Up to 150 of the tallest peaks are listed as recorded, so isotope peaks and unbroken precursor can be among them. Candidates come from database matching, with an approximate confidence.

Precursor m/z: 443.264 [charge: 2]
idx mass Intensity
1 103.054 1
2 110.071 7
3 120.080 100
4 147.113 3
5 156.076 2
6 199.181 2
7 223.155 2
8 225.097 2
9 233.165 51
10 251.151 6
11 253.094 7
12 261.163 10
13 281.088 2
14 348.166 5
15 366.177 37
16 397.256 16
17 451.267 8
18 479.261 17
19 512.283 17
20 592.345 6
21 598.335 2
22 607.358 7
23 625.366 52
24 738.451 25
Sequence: FLIDHIK
Certainty: 95%
Also possible: -
Formula: C43H68N10O10
Matched intensity: 93%
Backbone bonds with an ion: 5 of 6
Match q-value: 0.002
Neutral mass: 884.513 Da
Fragment assignments:
| m/z | ion |
|---|---|
| 110.071 | immonium H |
| 120.080 | immonium F |
| 147.113 | y1 |
| 223.155 | int. HI-CO |
| 225.097 | int. DH-CO |
| 233.165 | a2 |
| 251.151 | int. HI |
| 253.094 | int. DH |
| 261.163 | b2 |
| 366.177 | int. IDH |
| 397.256 | y3 |
| 479.261 | int. LIDH |
| 512.283 | y4 |
| 607.358 | y5-H2O |
| 625.366 | y5 |
| 738.451 | y6 |

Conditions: Enzymatic digestion was performed using trypsin.